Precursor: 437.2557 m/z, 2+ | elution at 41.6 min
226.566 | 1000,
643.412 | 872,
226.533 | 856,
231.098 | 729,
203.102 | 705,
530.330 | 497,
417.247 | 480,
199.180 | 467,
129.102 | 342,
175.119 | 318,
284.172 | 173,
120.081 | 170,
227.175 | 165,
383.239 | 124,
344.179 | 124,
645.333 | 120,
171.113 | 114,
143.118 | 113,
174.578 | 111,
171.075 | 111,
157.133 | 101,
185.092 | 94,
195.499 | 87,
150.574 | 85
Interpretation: TELLLER (prob. 0.98)
Matched intensity: 55%
Backbone bonds with an ion: 4 of 6
Order not shown by the fragments: T1-E2, L5-E6
What each peak is: 643.412 is y5; 231.098 is b2; 203.102 is a2; 530.330 is y4; 417.247 is y3; 199.180 is LL-28 internal; 175.119 is y1; 227.175 is LL internal; 344.179 is b3

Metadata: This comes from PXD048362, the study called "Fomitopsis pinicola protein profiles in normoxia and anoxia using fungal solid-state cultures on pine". Source organism: Fomitopsis pinicola. Digestion enzyme: trypsin. The experiment used Orbitrap Exploris 480 as its mass spectrometer.